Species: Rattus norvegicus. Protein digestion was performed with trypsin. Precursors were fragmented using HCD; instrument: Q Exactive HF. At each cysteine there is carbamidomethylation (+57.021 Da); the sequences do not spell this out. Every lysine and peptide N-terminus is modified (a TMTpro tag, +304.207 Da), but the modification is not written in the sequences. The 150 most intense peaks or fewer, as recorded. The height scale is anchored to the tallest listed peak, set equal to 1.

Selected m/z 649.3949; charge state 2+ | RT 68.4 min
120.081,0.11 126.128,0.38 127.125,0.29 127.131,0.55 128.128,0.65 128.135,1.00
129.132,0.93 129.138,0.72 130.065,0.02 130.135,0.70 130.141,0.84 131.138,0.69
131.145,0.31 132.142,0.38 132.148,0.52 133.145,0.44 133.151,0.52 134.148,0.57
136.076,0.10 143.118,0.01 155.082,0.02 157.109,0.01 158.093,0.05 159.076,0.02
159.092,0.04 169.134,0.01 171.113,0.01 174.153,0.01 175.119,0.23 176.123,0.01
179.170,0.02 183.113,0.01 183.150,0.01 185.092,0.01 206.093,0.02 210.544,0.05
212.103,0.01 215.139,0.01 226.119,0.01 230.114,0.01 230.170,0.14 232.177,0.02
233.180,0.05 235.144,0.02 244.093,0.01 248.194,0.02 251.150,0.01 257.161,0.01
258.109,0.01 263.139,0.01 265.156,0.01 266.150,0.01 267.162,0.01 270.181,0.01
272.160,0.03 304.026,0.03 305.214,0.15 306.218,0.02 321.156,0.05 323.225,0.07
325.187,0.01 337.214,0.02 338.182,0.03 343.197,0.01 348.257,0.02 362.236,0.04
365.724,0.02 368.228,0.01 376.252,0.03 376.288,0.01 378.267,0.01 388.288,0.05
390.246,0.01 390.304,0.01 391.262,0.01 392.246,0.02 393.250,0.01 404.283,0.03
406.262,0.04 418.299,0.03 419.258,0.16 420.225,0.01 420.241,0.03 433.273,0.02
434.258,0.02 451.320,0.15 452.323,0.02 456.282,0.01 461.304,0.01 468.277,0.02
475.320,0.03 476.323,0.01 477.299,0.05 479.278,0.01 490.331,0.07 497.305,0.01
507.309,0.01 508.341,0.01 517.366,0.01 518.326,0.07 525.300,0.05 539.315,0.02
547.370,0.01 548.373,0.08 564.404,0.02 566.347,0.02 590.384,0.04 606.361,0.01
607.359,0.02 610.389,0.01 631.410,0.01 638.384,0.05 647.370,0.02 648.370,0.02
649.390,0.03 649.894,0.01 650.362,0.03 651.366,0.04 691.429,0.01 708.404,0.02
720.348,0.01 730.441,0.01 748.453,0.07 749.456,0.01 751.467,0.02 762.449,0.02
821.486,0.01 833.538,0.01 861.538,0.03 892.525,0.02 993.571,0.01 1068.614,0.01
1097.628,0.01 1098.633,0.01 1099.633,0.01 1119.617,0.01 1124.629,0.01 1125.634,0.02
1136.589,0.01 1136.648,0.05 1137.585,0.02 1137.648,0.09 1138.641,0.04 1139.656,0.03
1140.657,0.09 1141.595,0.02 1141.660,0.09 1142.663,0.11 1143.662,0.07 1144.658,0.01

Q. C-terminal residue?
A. R = arginine.

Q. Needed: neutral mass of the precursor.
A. 1296.775 Da, where the mass equals 2 times (m/z − 1.00728).

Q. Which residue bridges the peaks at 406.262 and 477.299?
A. A residue mass of 71.037, that of alanine (A), matches the observed gap of 71.037.

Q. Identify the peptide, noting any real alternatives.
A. TAITGLVYR (confidence 99%)

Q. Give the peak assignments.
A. reporter ion at 126.13, reporter ion at 127.13, reporter ion at 127.13, reporter ion at 128.13, reporter ion at 128.14, reporter ion at 129.13, reporter ion at 129.14, reporter ion at 130.14, reporter ion at 130.14, reporter ion at 131.14, reporter ion at 131.15, reporter ion at 132.14, reporter ion at 132.15, reporter ion at 133.15, reporter ion at 133.15, reporter ion at 134.15, imm Y at 136.08, y(1)-H2O at 157.11, y(1)-NH3 at 158.09, y(1) at 175.12, y(1) M+1 at 176.12, GLV internal at 270.18, ITG internal at 272.16, cleaved tag at 305.21, cleaved tag M+1 at 306.22, y(2)-NH3 at 321.16, y(2) at 338.18, AITG internal at 343.20, a(1) at 378.27, b(1) at 406.26, y(3)-NH3 at 420.23, b(2) at 477.30, b(3) at 590.38, y(5) at 607.36, parent^2 at 649.39, parent^2 M+1 at 649.89, b(4) at 691.43, y(6) at 708.40, b(5)-H2O at 730.44, b(5) at 748.45, b(5) M+1 at 749.46, y(7) at 821.49, a(6) at 833.54, b(6) at 861.54, y(8) at 892.53

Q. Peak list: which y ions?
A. y1, y2, y5, y6, y7 and y8.

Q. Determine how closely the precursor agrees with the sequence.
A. Theoretical m/z = 649.3936, thus error = +2.0 ppm.

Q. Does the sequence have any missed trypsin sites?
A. No, none.